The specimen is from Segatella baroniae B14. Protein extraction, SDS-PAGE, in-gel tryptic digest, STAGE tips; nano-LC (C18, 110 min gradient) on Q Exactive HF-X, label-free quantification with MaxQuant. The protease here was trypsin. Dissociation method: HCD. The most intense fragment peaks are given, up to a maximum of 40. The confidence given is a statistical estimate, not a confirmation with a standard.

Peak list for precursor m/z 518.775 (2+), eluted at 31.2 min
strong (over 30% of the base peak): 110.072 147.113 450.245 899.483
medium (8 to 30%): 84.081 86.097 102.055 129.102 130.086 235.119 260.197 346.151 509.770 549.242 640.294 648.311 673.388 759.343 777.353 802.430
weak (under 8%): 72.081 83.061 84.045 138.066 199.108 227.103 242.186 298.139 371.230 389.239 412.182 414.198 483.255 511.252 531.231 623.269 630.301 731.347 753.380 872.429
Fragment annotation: y1 147.113; y2 260.197; y3 389.239; y6 673.388; y7 802.430; y8 899.483; y8²⁺ 450.245; b2 235.119; b5 549.242; b6 648.311; b7 777.353; y1-H2O 129.102; y1-NH3 130.086; y2-H2O 242.186; y3-H2O 371.230; b3-H2O 346.151; b5-H2O 531.231; b6-H2O 630.301; b7-H2O 759.343; b8-H2O 872.429; precursor-H2O²⁺ 509.770; internal-PE-CO 199.108; internal-PE 227.103; internal-PEA 298.139; internal-PEAN 412.182; internal-EANV 414.198; internal-PEANV 511.252; internal-PEANVE 640.294; immonium V 72.081; immonium E-H2O 84.045; immonium K-NH3 84.081; immonium L/I 86.097; immonium E 102.055; immonium H 110.072
Peptide: HPEANVEIK (confidence 0.99)
Modifications: none; Chemical formula: C45H73N13O15; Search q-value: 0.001; From protein: Putative immunoreactive 43 kDa antigen PG32 (PBR_2501, D8DZE1); Protein positions: 303-311; Measured neutral mass: 1035.535 Da; Residues whose order the peaks leave open: A4-N5